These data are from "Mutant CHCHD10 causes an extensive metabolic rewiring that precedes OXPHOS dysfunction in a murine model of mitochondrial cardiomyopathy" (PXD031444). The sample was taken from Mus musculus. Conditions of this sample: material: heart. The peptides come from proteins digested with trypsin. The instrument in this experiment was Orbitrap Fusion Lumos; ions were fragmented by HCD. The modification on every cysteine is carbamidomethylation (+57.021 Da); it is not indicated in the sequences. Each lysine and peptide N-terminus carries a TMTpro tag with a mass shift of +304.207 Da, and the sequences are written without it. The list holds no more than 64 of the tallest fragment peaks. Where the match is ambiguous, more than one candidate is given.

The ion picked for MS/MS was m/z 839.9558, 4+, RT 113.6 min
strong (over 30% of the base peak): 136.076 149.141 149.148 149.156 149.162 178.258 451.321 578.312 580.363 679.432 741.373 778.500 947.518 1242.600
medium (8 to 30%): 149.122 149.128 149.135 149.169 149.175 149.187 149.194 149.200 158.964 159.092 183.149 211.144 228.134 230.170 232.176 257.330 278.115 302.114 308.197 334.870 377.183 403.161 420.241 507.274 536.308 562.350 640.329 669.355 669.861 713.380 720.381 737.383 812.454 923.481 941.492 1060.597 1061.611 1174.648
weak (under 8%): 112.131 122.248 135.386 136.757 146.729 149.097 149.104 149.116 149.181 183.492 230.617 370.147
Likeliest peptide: DSAYVTWDPPIIDGGSPIINYVVEK
Reliability: fairly high, 90%
PTMs: only the fixed ones; Molecular formula: C143[13C]14H240N30[15N]4O46; Mass error: +3.1 ppm; Bond coverage: 10 of 24; Source protein: Titin (Ttn, A2ASS6); Residues: 21590-21614; Observed mass: 3355.794 Da; Order not shown by the fragments: V5-T6, W7-D8, P9-Y21
Assigned peaks:
136.08  imm Y
159.09  imm W
183.15  int PI-CO
211.14  int PI
228.13  int IN
278.12  int NY
302.11  int WD
308.20  int PPI
377.18  int NYV
403.16  int TWD
420.24  b1
451.32  y1
507.27  b2
536.31  int PPIID
562.35  y2-H2O
578.31  b3
580.36  y2
679.43  y3
713.38  a4
741.37  b4
778.50  y4
923.48  b6-H2O
941.49  b6
1242.60  b8